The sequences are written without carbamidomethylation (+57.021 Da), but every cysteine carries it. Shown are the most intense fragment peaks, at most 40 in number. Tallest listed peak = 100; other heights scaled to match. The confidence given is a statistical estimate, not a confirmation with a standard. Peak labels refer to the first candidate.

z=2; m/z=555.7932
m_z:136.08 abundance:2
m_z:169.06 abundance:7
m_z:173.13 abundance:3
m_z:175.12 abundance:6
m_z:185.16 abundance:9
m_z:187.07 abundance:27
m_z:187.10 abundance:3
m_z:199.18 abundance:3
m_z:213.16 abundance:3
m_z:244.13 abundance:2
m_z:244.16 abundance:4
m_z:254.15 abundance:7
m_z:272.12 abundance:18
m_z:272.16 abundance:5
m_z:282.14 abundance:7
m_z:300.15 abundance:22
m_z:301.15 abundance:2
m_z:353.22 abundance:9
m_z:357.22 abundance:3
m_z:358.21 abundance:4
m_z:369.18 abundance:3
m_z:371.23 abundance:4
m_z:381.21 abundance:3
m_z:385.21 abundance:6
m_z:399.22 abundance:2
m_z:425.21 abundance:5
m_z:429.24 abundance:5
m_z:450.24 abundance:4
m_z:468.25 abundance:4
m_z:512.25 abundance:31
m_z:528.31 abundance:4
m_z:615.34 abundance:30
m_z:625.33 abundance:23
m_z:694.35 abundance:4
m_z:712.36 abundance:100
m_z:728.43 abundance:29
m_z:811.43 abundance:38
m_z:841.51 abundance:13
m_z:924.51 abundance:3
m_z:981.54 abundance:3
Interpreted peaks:
712.36	y6
811.43	y7
512.25	y4
187.07	b2
625.33	y5
300.15	b3
185.16	int(LV-CO)
169.06	b2-H2O
282.14	b3-H2O
175.12	y1
425.21	y3
272.16	a3
468.25	b5-H2O
694.35	y6-H2O
371.23	a4
924.51	y8
213.16	int(LV)
381.21	b4-H2O
981.54	y9
399.22	b4
136.08	imm. Y
Suggested sequence: EGLVSISSYR
Confidence in the match: very high
Formula: C48H79N13O17 | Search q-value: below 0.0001 | Precursor neutral mass: 1109.572 Da

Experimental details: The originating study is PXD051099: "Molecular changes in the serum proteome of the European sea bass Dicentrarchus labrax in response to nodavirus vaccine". Species sampled: Dicentrarchus labrax. Peptides were generated by digestion with trypsin. MS used: Orbitrap Exploris 480.